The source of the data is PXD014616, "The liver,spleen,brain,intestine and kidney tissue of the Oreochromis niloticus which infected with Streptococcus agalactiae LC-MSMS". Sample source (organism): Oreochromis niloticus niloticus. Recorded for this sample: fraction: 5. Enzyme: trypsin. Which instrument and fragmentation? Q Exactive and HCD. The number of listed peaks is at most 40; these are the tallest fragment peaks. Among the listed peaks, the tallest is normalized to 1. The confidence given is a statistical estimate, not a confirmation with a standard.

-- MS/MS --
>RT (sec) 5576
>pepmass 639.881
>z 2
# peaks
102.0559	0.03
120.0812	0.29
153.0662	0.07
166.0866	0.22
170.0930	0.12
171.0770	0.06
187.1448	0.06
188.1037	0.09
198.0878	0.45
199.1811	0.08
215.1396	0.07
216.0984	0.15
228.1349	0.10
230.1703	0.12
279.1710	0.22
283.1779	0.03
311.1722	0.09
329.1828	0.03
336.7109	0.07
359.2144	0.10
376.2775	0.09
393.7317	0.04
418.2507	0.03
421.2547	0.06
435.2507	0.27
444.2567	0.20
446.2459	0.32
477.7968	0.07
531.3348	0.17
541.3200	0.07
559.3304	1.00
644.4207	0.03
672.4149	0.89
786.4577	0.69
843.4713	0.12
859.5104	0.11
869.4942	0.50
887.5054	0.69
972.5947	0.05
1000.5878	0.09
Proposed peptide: (tmt)-ESIINTLLF (high, 99%)
Mods: a TMT 6/10/11-plex tag on the N-terminus
Molecular formula: C57[13C]4H100N11[15N]O17
Calculated monoisotopic mass: 1277.7434 Da
Matched intensity: 84%
Bonds covered: 8 of 8
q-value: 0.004
Organism: Oreochromis niloticus
Cleavage: one end was not made by the enzyme
Residues the ladder does not order: none
Assignments:
  166.0866 y1
  279.1710 y2
  359.2144 b1
  446.2459 b2
  559.3304 b3
  672.4149 b4
  786.4577 b5
  887.5054 b6
  1000.5878 b7
  541.3200 b3-H2O
  869.4942 b6-H2O
  418.2507 a2
  531.3348 a3
  644.4207 a4
  859.5104 a6
  972.5947 a7
  187.1448 internal-TL-CO
  188.1037 internal-NT-CO
  198.0878 internal-NT-H2O
  215.1396 internal-TL
  216.0984 internal-NT
  228.1349 internal-IN
  311.1722 internal-INT-H2O
  329.1828 internal-INT
  102.0559 Imm-E
  120.0812 Imm-F
  230.1703 cleaved tag